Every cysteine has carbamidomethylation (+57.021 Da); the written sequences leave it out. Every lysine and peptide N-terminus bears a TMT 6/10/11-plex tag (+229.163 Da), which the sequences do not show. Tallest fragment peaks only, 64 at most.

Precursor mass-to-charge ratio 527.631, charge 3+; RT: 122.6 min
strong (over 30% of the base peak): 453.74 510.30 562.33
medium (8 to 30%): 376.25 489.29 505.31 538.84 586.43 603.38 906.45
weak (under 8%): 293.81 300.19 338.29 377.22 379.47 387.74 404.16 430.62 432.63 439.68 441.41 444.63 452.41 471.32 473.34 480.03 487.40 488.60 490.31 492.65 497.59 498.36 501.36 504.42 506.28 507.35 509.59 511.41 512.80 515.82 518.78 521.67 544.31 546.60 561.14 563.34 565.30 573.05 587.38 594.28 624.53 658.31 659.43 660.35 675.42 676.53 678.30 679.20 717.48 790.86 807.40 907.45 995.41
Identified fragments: {"376.25": "y1 +K", "505.31": "y2 +E", "562.33": "y3 +G", "675.42": "y4 +L", "338.29": "y4++", "387.74": "y5++ +V", "565.30": "b3 +M(+15.99)MG", "807.40": "b5 +LE", "906.45": "b6 +V", "453.74": "b6++", "510.30": "b7++ +L", "538.84": "b8++ +G", "544.31": "y3-H2O", "506.28": "y2 isotope", "563.34": "y3 isotope", "676.53": "y4 isotope", "907.45": "b6 isotope"}
ID: M(+15.99)MGLEVLGEK, 85%; MM(+15.99)GLEVLGEK, 10%
The site of the modification is ambiguous.
Modifications: oxidation on M1; Elemental formula: C63[13C]8H123N13[15N]2O20S2; Share of listed intensity explained: 70%; Backbone bonds with an ion: 6 of 9; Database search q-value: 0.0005; Species: Homo sapiens; Observed mass: 1579.871 Da; Stretches of unproven order: M1-G3, L4-E5

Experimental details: Taxon: Homo sapiens. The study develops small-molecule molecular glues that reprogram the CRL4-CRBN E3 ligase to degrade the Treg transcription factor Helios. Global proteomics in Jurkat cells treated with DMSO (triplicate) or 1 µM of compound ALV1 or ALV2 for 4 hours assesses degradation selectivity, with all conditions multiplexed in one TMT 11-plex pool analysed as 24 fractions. Sample details: run type: fraction series; strain: Jurkat; material: cells; health: T-cell acute lymphoblastic leukemia cell line; time: 4 hours; tmt channels: vehicle (DMSO) x3, ALV1 1 µM, ALV2 1 µM; fraction: 2. Digestion enzyme: trypsin. Acquisition: CID on Orbitrap Fusion Lumos. Low-resolution MS/MS; allow 0.5 m/z on fragment masses.